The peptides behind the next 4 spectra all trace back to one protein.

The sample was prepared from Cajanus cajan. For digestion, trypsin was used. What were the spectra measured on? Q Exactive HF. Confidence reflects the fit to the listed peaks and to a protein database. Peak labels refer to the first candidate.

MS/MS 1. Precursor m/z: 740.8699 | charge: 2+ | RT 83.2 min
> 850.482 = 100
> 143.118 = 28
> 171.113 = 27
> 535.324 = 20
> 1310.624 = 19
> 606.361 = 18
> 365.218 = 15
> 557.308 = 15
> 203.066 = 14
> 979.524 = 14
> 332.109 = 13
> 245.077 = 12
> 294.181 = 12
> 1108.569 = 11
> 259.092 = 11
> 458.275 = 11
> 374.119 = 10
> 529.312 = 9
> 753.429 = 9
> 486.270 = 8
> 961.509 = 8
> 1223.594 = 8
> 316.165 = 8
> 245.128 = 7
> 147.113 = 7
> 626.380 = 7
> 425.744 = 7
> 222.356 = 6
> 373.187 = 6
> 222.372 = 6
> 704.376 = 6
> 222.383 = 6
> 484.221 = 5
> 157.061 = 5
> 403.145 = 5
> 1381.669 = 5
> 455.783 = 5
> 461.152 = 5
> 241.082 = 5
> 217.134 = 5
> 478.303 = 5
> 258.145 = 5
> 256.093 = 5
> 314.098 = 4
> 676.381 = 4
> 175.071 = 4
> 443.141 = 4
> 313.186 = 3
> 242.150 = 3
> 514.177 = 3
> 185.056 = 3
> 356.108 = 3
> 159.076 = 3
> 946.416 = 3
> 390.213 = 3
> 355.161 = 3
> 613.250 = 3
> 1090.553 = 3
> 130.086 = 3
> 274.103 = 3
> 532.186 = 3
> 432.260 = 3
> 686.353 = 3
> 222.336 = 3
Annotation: y1 +K = 147.113; y2 +F = 294.181; y3 +A = 365.218; y4 +L = 478.303; y5 +G = 535.324; y6 +A = 606.361; y7 +F = 753.429; y8 +P = 850.482; y8^2 = 425.744; y9 +E = 979.524; y10 +E = 1108.569; y11 +D = 1223.594; y12 +S = 1310.624; y13 +A = 1381.669; b2 +VA = 171.113; b3 +S = 258.145; b9 = 946.416; y1-17 = 130.086; y9-18 = 961.509; y10-18 = 1090.553; b4-18 = 355.161; b6-18 = 613.250; a2 = 143.118; AS internal = 159.076; SD-28 internal = 175.071; SD-18 internal = 185.056; SD internal = 203.066; PF-28 internal = 217.134; EE-18 internal = 241.082; AGL internal = 242.150; DE internal = 245.077; PF internal = 245.128; ASD-18 internal = 256.093; EE internal = 259.092; ASD internal = 274.103; AGLA internal = 313.186; SDE-18 internal = 314.098; PFA internal = 316.165; SDE internal = 332.109; DEE-18 internal = 356.108; PFAG internal = 373.187; DEE internal = 374.119; ASDE internal = 403.145; SDEE internal = 461.152; PFAGL internal = 486.270; PFAGLA internal = 557.308
Call: VASDEEPFAGLAFK (high)

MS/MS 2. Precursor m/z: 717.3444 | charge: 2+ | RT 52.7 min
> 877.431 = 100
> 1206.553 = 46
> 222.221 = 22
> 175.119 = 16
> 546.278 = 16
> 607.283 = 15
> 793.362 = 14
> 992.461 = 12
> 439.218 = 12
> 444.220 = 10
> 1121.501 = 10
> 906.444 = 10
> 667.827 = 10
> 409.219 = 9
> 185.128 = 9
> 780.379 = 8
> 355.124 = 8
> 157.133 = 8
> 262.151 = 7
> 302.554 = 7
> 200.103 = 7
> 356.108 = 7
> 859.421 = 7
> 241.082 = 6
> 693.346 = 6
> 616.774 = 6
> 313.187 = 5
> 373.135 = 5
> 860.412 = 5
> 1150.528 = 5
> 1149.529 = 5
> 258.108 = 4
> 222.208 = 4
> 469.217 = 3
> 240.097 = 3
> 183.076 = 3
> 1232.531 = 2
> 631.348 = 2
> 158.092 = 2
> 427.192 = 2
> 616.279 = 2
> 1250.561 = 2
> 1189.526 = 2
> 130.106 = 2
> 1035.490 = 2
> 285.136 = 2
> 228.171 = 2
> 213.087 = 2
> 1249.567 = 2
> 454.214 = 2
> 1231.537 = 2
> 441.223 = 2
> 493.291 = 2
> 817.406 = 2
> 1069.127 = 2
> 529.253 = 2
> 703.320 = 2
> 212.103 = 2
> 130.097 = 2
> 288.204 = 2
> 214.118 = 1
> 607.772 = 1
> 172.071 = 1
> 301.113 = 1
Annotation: y1 +R = 175.119; y2 +S = 262.151; y3 +F = 409.219; y4 +H = 546.278; y5 +F = 693.346; y6 +S = 780.379; y7 +P = 877.431; y7^2 = 439.218; y8 +D = 992.461; y9 +E = 1121.501; y10 +Q = 1249.567; b2 +LA = 185.128; b3 +Q = 313.187; y1-17 = 158.092; y4-17 = 529.253; y7-18 = 859.421; y7-17 = 860.412; y10-17 = 1232.531; y10-18^2 = 616.279; y10-17^2 = 616.774; a2 = 157.133; AQ internal = 200.103; DP internal = 213.087; QE-18 internal = 240.097; QE internal = 258.108; FH internal = 285.136; QED-18 internal = 355.124; QED internal = 373.135; PSFH internal = 469.217; PSFHFS internal = 703.320; y10 iso1 = 1250.561
Call: LAQEDPSFHFSR (high)

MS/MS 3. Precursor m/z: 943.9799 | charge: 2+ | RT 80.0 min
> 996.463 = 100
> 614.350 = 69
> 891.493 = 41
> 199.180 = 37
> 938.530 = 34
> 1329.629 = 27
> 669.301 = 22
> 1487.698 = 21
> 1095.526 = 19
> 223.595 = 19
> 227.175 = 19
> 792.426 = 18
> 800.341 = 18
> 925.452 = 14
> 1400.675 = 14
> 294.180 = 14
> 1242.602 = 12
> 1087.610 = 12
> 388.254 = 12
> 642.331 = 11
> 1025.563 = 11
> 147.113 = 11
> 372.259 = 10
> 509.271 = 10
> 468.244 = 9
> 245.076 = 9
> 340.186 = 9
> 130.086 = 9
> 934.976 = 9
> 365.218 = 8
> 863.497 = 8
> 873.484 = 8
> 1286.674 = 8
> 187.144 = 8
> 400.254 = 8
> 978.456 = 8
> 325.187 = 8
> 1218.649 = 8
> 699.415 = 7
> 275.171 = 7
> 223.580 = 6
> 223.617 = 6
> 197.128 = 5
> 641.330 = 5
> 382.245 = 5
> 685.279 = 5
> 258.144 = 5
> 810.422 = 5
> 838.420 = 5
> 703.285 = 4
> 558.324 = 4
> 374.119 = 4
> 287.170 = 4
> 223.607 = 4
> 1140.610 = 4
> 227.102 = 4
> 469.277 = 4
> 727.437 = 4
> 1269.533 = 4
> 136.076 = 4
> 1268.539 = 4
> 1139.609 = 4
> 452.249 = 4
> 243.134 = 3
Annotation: y1 +K = 147.113; y2 +F = 294.180; y3 +A = 365.218; y4 +S = 452.249; y5 +G = 509.271; y6 +C[Carbamidomethyl] = 669.301; y7 +M = 800.341; y9 +PV = 996.463; y10 +V = 1095.526; y11 +F = 1242.602; y12 +S = 1329.629; y13 +A = 1400.675; y14 +S = 1487.698; b3 +KGT = 287.170; b4 +I = 400.254; b6 +SA = 558.324; b8 +SF = 792.426; b9 +V = 891.493; b11 +PV = 1087.610; b12 +M = 1218.649; y1-17 = 130.086; y9-18 = 978.456; b4-18 = 382.245; b5-18 = 469.277; b9-18 = 873.484; a4 = 372.259; a9 = 863.497; p-18^2 = 934.976; VP internal = 197.128
Call: KGTISASFVPVMC[Carbamidomethyl]GSAFK (high)

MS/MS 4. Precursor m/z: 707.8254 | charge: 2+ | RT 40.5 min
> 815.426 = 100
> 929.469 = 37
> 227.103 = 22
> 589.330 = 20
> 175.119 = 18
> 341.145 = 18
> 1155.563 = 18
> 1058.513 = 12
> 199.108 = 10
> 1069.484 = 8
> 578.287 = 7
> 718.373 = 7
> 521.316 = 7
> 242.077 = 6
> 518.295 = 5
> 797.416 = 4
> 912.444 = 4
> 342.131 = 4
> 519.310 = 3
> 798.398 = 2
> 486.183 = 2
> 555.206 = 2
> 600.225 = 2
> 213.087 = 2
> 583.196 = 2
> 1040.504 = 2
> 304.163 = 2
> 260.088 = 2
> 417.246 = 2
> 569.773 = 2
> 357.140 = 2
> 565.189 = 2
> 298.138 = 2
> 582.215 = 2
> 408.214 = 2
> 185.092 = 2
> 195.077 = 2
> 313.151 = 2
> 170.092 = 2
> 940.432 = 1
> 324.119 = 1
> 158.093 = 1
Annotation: y1 +R = 175.119; y2 +E = 304.163; y3 +L = 417.246; y4 +T = 518.295; y5 +A = 589.330; y6 +E = 718.373; y7 +P = 815.426; y7^2 = 408.214; y8 +N = 929.469; y9 +E = 1058.513; y10 +P = 1155.563; y10^2 = 578.287; b3 +GSD = 260.088; b4 +P = 357.140; b5 +E = 486.183; b6 +N = 600.225; y1-17 = 158.093; y7-18 = 797.416; y7-17 = 798.398; y8-17 = 912.444; y9-18 = 1040.504; y10-17^2 = 569.773; b3-18 = 242.077; b6-18 = 582.215; b6-17 = 583.196; DP-28 internal = 185.092; PE-28 internal = 199.108; DP internal = 213.087; PE internal = 227.103; PEA internal = 298.138; DPE-18 internal = 324.119; PEN internal = 341.145; DPE internal = 342.131
Call: GSDPENPEATLER (high)

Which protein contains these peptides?
Elongation factor G, chloroplastic (KK1_001602, A0A151SKP1).

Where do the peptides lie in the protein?
KGTISASFVPVMCGSAFK (329-346), GSDPENPEATLER (372-384), VASDEEPFAGLAFK (385-398), LAQEDPSFHFSR (513-524).

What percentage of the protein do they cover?
The peptides include 57 of the 779 residues of the protein (7%).